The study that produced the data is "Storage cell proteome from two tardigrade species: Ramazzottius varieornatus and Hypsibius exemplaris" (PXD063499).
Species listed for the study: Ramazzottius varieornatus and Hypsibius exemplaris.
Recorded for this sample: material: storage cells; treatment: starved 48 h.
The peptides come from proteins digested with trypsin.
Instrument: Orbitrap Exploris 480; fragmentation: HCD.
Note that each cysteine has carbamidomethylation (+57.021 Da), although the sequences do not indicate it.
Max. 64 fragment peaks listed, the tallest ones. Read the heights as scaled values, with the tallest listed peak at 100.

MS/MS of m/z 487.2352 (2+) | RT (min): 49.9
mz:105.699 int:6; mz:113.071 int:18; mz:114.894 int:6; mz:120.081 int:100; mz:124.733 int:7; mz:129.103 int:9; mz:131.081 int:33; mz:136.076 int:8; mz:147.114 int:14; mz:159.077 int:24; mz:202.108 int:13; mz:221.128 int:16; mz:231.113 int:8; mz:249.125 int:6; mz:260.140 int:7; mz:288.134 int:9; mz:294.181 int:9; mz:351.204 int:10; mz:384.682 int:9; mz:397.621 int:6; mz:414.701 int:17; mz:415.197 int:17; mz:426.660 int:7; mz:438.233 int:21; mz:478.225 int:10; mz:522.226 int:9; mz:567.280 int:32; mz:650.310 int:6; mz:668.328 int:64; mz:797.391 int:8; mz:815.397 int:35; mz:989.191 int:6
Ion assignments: y1 147.114 | y2 294.181 | y3 351.204 | y4 438.233 | y5 567.280 | y6 668.328 | y7 815.397 | b2 159.077 | y1-H2O 129.103 | y6-H2O 650.310 | y7-H2O 797.391 | b3-H2O 288.134 | a2 131.081 | TF-CO internal 221.128 | TF-H2O internal 231.113 | TF internal 249.125 | immonium F 120.081
Sequence: GTFTESGFK
Certainty: confident
Next best: none found
Modified residues: none
Elemental formula: C44H64N10O15
Theoretical neutral mass: 972.4553 Da
Error: +0.6 ppm
Intensity explained: 73%
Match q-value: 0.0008
Source protein: Succinate--CoA ligase [GDP-forming] subunit beta, mitochondrial (BV898_02913, A0A1W0X724)
Order taken from the database: G1-T2